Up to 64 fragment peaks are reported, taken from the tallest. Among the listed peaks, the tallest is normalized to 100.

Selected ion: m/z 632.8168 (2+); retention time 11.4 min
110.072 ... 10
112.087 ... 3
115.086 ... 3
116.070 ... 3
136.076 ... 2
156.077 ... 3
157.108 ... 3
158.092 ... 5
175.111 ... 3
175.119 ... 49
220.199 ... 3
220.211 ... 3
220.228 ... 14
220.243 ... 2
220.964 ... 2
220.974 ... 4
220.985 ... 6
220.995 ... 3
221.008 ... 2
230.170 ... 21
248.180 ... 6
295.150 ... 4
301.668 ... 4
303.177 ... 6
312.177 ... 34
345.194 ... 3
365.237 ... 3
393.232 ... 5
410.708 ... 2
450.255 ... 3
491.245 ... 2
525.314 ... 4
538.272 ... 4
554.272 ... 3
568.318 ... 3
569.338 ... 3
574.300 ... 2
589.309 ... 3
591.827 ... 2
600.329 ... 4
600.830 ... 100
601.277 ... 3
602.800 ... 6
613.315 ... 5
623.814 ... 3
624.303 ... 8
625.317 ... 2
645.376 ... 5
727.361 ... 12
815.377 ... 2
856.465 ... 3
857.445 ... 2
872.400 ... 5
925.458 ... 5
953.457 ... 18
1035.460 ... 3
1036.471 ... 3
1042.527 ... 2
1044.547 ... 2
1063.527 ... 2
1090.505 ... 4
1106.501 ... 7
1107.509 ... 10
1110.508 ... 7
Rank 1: [+229.1629]-YGYNPEHR
Conf.: confident
Chemical formula: C54[13C]4H82N15[15N]O16; Explained intensity: 45%; Bond coverage: 6 of 7; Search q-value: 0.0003; Source protein: ABC transporter ATP-binding protein (DQK91_09845, A0A6P1ZGQ5); Protein positions: 127-134; Species: Oceanidesulfovibrio marinus; Precursor neutral mass: 1263.619 Da; Order taken from the database: P5-E6
Peak annotations:
110.072 immonium H
112.087 immonium R-NH3
136.076 immonium Y
157.108 y1-H2O
158.092 y1-NH3
175.119 y1
230.170 whole tag
295.150 y2-NH3
312.177 y2
365.237 a1
393.232 b1
450.255 b2
538.272 y4
613.315 b3
623.814 prec-H2O++
624.303 prec-NH3++
727.361 b4
815.377 y6
872.400 y7
925.458 a6
953.457 b6
1090.505 b7

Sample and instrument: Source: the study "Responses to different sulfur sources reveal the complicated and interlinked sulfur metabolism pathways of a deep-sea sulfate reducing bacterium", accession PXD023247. Sample source (organism): Oceanidesulfovibrio marinus. Sample conditions: run type: fraction series; strain: CS1; material: cells. The digest was prepared with trypsin. Setup: Q Exactive Plus, HCD.